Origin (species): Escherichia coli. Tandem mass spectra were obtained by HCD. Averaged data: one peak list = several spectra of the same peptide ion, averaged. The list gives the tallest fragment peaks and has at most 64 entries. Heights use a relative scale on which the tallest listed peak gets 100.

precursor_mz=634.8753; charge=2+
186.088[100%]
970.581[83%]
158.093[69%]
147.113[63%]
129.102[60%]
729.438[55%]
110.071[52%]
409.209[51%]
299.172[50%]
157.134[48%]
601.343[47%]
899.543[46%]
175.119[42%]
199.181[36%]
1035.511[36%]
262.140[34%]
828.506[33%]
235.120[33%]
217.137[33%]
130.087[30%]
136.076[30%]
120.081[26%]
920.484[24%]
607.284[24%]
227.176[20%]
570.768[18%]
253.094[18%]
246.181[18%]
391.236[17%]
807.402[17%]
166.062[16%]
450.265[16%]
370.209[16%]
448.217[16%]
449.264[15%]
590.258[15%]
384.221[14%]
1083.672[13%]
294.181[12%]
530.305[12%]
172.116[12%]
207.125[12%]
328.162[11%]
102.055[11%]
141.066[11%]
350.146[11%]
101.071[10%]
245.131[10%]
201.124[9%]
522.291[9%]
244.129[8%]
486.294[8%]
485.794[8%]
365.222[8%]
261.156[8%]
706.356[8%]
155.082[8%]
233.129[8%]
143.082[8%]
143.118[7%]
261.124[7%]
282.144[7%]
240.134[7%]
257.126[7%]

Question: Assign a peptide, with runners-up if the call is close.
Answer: NAIAAVKAVNAAR, 99%

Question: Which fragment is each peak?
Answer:
- 186.088: b2
- 970.581: y10
- 158.093: a2
- 729.438: y7
- 299.172: b3
- 601.343: y6
- 899.543: y9
- 175.119: y1
- 828.506: y8
- 370.209: b4
- 1083.672: y11
- 530.305: y5
- 486.294: y10++ isotope
- 485.794: y10++
- 365.222: y7++
- 282.144: b3-NH3
- 257.126: internal NAA

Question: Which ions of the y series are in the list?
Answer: y1, y5, y6, y7, y8, y9, y10 and y11.